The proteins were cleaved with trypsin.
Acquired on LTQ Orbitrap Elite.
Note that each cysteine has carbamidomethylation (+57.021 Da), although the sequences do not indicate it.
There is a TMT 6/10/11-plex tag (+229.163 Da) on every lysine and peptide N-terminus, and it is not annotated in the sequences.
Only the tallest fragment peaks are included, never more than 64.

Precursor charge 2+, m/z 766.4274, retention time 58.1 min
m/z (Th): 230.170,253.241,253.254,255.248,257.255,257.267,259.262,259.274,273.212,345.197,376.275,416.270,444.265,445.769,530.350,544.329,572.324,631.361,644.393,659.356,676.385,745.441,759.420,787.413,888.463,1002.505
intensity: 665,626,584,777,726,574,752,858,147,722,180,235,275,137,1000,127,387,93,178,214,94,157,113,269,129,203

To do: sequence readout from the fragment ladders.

Given a precursor m/z of 766.4274 and a charge of 2+, the neutral mass equals 1530.840 Da.

Reading from the C-terminal end, the y series starts at water plus a proton (19.018):
y1 376.275: +357.257 = K(+229.16)
y3 530.350: +154.075 = a gap that could be G + P
y4 644.393: +114.043 = N
y5 745.441: +101.048 = T
MH+ minus the last y ion: 786.41 = a stretch of undetermined residues

Starting from a proton (1.007), the b series reads from the N-terminus:
b1 345.197: +344.190 = D with the terminal +229.16
b2 444.265: +99.068 = V
b3 572.324: +128.059 = Q
b4 659.356: +87.032 = S
b5 787.413: +128.057 = Q
b6 888.463: +101.050 = T
b7 1002.505: +114.042 = N
Final b -> MH+ less water: 511.33 = a stretch of undetermined residues

Reading, N- to C-terminus: DVQSQTN[154.075 Da]K (unresolved stretches are given as masses).

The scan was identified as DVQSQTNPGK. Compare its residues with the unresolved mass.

Gap 154.075 -> PG (154.074)
Peptide mass: 1530.841 Da (calculated).

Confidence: 99%
Fragment assignments: 230.170 = intact tag; 345.197 = b1; 376.275 = y1; 416.270 = a2; 444.265 = b2; 530.350 = y3; 544.329 = a3; 572.324 = b3; 631.361 = a4; 644.393 = y4; 659.356 = b4; 745.441 = y5; 759.420 = a5; 787.413 = b5; 888.463 = b6; 1002.505 = b7